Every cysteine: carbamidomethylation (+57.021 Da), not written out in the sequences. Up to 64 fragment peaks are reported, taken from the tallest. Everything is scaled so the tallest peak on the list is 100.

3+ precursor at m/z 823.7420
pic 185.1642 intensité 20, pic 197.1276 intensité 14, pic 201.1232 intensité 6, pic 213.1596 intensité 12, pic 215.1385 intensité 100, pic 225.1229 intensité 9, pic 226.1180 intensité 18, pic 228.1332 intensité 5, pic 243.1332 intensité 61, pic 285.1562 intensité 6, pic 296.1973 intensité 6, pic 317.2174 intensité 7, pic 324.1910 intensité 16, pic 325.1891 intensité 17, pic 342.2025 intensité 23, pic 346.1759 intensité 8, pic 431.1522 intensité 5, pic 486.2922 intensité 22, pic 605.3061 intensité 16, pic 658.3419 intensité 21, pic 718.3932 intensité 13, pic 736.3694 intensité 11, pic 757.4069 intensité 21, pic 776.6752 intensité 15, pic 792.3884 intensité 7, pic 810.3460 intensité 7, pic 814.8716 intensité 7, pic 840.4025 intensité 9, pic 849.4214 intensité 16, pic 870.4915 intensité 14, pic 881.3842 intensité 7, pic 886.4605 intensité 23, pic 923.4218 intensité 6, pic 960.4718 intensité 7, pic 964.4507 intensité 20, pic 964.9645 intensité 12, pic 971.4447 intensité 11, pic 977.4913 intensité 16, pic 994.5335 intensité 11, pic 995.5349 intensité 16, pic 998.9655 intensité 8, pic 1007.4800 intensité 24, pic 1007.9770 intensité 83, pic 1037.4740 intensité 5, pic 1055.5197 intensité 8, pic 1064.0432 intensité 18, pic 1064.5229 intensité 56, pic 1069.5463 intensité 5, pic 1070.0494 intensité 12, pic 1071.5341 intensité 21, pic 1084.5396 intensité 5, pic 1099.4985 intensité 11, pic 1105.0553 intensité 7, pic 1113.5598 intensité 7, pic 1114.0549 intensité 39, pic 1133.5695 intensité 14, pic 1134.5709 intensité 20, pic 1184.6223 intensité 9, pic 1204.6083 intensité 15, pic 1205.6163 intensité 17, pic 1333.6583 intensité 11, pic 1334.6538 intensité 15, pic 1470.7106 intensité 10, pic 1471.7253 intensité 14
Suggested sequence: EIVLSN(+0.98)NDLHEAGVQMLCQGLK, 50% / EIVLSNN(+0.98)DLHEAGVQMLCQGLK, 45%
From protein: Ribonuclease inhibitor (Rnh1, A0A061IDQ0); Protein positions: 207-228; Organism: Cricetulus griseus; Observed mass: 2468.204 Da
Marked peaks (first sequence): 185.1642: internal IV-CO | 201.1232: internal LS | 213.1596: internal IV | 215.1385: a2 | 225.1229: b2-H2O | 228.1332: internal VQ | 243.1332: b2 | 285.1562: internal GVQ | 317.2174: y3 | 324.1910: b3-H2O | 342.2025: b3 | 605.3061: y5 | 718.3932: y6 | 849.4214: y7 | 960.4718: y8-NH3 | 964.4507: y17++ | 977.4913: y8 | 998.9655: y18-H2O++ | 1007.9770: y18++ | 1055.5197: y19-H2O++ | 1064.5229: y19++ | 1105.0553: y20-H2O++ | 1114.0549: y20++ | 1133.5695: y10 | 1134.5709: y10 M+1 | 1204.6083: y11 | 1205.6163: y11 M+1 | 1333.6583: y12 | 1334.6538: y12 M+1 | 1470.7106: y13 | 1471.7253: y13 M+1

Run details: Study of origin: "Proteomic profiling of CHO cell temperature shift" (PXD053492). Species sampled: Cricetulus griseus. Digestion protease: trypsin. Fragmentation was carried out by HCD, with Orbitrap Eclipse as the instrument.